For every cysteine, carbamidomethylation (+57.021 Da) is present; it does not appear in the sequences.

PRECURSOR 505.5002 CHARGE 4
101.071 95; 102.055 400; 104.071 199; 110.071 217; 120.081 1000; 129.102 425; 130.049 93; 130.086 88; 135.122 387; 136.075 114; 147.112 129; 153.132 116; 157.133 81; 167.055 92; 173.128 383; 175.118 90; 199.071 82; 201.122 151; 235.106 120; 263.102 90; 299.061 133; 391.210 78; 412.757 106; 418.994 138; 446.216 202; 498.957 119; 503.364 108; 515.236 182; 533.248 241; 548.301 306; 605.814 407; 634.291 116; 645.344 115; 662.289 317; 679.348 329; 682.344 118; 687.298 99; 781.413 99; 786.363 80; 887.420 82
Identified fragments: 147.112 (y1+); 548.301 (y8++); 605.814 (y9++); 679.348 (y10++); 446.216 (b4+); 533.248 (b5+); 662.289 (b6+); 129.102 (y1-H2O+); 130.086 (y1-NH3+); 515.236 (b5-H2O+); 634.291 (a6+); 235.106 (int. FD-CO); 263.102 (int. FD); 102.055 (immonium E); 120.081 (immonium F)
Candidates, best first: {"RMTGSEFDFEEMKRKK": "90%"}
Chemical formula: C86H139N25O27S2 | Matched intensity: 56% | Cleavages seen: 6 of 15 | Protein match: Rab GDP dissociation inhibitor beta (GDI2, P50395) | Protein's organism: Homo sapiens | Measured neutral mass: 2017.972 Da | Order taken from the database: R1-G4, F9-K15

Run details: organism=Homo sapiens. The peptides result from digestion with trypsin. Acquired with HCD fragmentation.